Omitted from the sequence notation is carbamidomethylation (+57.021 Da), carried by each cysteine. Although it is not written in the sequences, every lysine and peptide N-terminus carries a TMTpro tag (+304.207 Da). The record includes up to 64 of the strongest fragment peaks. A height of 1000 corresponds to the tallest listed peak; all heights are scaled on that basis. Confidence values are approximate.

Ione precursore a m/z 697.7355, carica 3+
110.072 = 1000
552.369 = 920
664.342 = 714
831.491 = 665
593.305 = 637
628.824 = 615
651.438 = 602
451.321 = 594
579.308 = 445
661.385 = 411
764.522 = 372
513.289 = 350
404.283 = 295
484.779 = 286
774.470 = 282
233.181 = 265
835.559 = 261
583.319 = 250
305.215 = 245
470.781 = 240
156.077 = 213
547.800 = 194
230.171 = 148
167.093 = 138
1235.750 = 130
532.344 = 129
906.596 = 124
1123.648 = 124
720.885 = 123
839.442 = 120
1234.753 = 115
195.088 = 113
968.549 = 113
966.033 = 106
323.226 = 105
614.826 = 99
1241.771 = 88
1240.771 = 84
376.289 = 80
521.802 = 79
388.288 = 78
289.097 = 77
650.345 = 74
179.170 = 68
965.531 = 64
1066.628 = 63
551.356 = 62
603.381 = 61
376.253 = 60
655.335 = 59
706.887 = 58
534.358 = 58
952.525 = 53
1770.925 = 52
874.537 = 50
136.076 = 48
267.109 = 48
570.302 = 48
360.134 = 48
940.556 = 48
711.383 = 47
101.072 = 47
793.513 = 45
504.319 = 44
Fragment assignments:
mz,ion
101.072,immonium Q
110.072,immonium H
167.093,GH-CO internal
195.088,GH internal
289.097,GCA internal
305.215,intact tag
360.134,GCAA internal
376.289,a1
404.283,b1
451.321,y1
484.779,b6++
513.289,b7++
532.344,b2
534.358,y2-H2O
552.369,y2
593.305,b8++
628.824,b9++
651.438,y3
655.335,b10-H2O++
661.385,b3
664.342,b10++
720.885,b11++
764.522,y4
774.470,b4
831.491,b5
835.559,y5
906.596,y6
940.556,a6
968.549,b6
1066.628,y7
1123.648,y8
ID: VQELGHGCAALVTK
Assignment confidence: confident, 99%
Monoisotopic mass: 2090.1803 Da
Precursor error: +2.1 ppm
Matched intensity: 72%
Bond coverage: 13 of 13
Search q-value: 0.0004
Taxon: Homo sapiens
Observed mass: 2090.185 Da
Order not shown by the fragments: none

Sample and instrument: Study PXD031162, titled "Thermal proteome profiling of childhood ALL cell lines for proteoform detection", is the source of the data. Source organism: Homo sapiens. Cells heated 3 min at 8 temperatures (41–63 °C), freeze-thaw lysis, soluble fraction digested with Lys-C/trypsin, TMTpro 16-plex labeled (two cell lines per set), HiRIEF fractionation (pI 3-10), nanoLC C18 on Q Exactive HF, DDA top5 HCD. Recorded for this sample: material: cells; health: childhood B cell precursor acute lymphoblastic leukemia; extract: soluble protein after heat treatment; fraction: 55. The proteins had been digested by trypsin. Measured on Q Exactive HF (HCD).